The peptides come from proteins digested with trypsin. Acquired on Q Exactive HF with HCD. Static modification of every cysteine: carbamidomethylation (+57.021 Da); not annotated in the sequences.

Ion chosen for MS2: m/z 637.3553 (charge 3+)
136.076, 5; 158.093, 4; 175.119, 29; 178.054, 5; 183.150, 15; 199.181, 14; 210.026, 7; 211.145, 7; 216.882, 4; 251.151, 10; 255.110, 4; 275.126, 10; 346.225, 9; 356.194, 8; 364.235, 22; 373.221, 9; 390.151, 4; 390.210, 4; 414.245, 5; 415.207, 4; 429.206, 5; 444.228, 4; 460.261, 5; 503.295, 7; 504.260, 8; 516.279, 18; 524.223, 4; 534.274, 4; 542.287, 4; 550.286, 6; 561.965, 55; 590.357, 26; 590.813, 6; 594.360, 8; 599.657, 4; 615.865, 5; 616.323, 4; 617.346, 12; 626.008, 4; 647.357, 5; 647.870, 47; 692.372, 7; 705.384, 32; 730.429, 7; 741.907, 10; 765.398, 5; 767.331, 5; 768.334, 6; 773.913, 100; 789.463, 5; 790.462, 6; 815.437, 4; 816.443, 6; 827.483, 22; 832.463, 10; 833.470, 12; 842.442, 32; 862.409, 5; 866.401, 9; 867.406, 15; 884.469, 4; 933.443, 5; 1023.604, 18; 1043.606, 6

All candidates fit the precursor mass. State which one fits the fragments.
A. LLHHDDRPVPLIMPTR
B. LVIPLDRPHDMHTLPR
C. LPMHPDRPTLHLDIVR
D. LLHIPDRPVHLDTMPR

Answer: A

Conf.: secure
Fragment ions: y1 = 175.119; y3 = 373.221; y4 = 504.260; y5 = 617.346; y6 = 730.429; y7 = 827.483; y7++ = 414.245; y9 = 1023.604; y10++ = 590.357; y11++ = 647.870; y12++ = 705.384; y13++ = 773.913; y13+++ = 516.279; y14++ = 842.442; y14+++ = 561.965; y15+++ = 599.657; b3 = 364.235; b4++ = 251.151; b5 = 616.323; b7++ = 444.228; b9++ = 542.287; b10++ = 590.813; b11++ = 647.357; y1-NH3 = 158.093; y3-NH3 = 356.194; y9-H2O++ = 503.295; y13-NH3++ = 765.398; b3-H2O = 346.225; a2 = 199.181; PL-CO internal = 183.150; PL internal = 211.145; HH internal = 275.126; HHD internal = 390.151; HDDR internal = 524.223